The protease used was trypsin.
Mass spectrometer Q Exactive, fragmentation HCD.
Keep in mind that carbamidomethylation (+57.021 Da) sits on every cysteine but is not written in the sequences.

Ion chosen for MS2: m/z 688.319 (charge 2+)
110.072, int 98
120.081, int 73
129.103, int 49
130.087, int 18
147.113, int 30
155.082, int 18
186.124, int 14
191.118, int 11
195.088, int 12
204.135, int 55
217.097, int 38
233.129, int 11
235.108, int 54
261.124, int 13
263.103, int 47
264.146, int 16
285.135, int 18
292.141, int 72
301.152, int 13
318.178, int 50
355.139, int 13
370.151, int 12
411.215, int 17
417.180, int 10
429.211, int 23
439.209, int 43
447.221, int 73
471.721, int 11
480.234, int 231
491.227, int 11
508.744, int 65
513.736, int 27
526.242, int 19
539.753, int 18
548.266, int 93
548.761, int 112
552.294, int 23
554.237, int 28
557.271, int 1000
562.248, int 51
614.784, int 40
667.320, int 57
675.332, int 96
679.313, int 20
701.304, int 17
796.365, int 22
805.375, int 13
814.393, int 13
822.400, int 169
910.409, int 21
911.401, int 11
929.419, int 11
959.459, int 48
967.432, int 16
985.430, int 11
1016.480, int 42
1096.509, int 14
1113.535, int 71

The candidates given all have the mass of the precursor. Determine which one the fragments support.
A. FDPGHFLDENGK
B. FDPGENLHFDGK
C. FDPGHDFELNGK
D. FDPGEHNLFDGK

Answer: A (FDPGHFLDENGK). A count of matched b and y ions gives 20 for A, 12 for B, 14 for C and 12 for D.

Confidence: 99%
Fragment ions:
mz,ion
110.072,imm. H
120.081,imm. F
129.103,y1-H2O
130.087,y1-NH3
147.113,y1
155.082,int(PG)
186.124,y2-H2O
195.088,int(GH)
204.135,y2
235.108,a2
263.103,b2
285.135,int(HF)
292.141,int(PGH)
301.152,y3-NH3
318.178,y3
417.180,b4
429.211,y4-H2O
439.209,int(PGHF)
447.221,y4
471.721,y8-NH3++
480.234,y8++
508.744,y9++
526.242,a5
548.266,y10-H2O++
548.761,y10-NH3++
552.294,int(PGHFL)
554.237,b5
557.271,y10++
562.248,y5
614.784,y11++
667.320,int(PGHFLD)
675.332,y6
679.313,precursor-H2O++
701.304,b6
805.375,y7-NH3
814.393,b7
822.400,y7
911.401,b8-H2O
929.419,b8
959.459,y8
1016.480,y9
1096.509,y10-NH3
1113.535,y10